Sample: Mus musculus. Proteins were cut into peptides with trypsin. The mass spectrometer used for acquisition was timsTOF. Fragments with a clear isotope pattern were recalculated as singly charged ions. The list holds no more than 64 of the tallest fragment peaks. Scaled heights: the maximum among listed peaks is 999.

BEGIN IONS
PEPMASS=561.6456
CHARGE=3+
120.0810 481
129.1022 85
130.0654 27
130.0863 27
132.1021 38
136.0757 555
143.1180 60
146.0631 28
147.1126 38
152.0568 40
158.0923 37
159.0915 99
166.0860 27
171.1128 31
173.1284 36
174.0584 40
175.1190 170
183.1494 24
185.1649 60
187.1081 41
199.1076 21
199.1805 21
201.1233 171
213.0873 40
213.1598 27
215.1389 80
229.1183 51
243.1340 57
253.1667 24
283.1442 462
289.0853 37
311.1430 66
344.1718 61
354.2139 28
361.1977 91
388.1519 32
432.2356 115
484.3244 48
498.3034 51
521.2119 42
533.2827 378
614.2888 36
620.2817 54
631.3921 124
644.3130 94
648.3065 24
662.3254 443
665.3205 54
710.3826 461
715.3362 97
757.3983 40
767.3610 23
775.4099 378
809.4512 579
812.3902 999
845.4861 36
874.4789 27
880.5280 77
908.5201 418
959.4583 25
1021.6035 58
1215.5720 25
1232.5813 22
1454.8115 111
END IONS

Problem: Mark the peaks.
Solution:
y1 175.1190
y2 361.1977
y3 432.2356
y4 533.2827
y5 662.3254
y6 775.4099
y7 874.4789
y12 1454.8115
b2 229.1183
b4 498.3034
b6 710.3826
b7 809.4512
b8 908.5201
b9 1021.6035
y1-NH3 158.0923
y2-NH3 344.1718
y5-H2O 644.3130
y6-H2O 757.3983
a2 201.1233
a8 880.5280
internal VL-CO 185.1649
internal PD 213.0873
internal VL 213.1598
internal LE-CO 215.1389
internal LE 243.1340
Imm-W 159.0915

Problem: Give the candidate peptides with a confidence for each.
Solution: DLLRPDVVLETAWR
Estimated confidence: 0.99

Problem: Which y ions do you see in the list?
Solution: y1, y2, y3, y4, y5, y6, y7 and y12.

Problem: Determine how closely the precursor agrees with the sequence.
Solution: Using the theoretical m/z of 561.6457, one obtains an error of -0.1 ppm.

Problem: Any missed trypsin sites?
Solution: No, none.

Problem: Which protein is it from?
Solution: Clathrin heavy chain 1 (Cltc, Q68FD5), residues 1575 to 1588 (other genes whose proteins hold it: 1).